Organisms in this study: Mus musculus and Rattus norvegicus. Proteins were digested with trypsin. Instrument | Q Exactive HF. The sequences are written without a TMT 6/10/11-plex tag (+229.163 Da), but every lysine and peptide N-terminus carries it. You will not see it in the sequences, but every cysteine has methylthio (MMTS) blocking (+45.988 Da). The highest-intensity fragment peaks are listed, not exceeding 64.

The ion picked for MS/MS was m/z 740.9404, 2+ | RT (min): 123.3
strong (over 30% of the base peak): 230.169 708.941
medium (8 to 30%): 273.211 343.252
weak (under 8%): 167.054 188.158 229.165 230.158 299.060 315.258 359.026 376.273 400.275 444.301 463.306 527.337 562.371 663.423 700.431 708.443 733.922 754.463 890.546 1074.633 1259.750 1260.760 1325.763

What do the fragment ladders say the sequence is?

Neutral mass 1479.866 Da (precursor m/z 740.9404, 2+).

y-ion series, C-terminus onward, starting at 19.018 (water plus a proton):
y1 376.273: +357.255 = K(+229.16)
y2 463.306: +87.033 = S
y3 562.371: +99.065 = V
y4 663.423: +101.052 = T
y6 890.546: +227.123 = a gap that may be A + R, or L/I + N, or Q + V (this step gives no order)
Spacing between the final y ion and MH+: 590.33 = an unresolved gap

From a start of one proton (1.007), the b ions read from the N-terminal end:
b1 343.252: +342.245 = L/I with the terminal +229.16
b2 444.301: +101.049 = T

From b 444.301, y 890.546 and the neutral mass: 147.03 = M(+15.99)

Putting the steps together: LTM(ox)<227.123>TVSK. This is not a full sequence. L is written for L/I.

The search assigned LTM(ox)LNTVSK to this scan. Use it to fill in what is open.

LN weighs 227.127, for the gap of 227.123.
Calculated mass 1479.874 Da; observed 1479.866 Da.

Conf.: high, 99%
Fragment annotation:
376.273 → y1
463.306 → y2
562.371 → y3
663.423 → y4
890.546 → y6
343.252 → b1
444.301 → b2
1074.633 → y8-CH4SO
527.337 → b3-CH4SO
754.463 → b5-CH4SO
315.258 → a1
708.941 → p-CH4SO++
230.169 → tag ion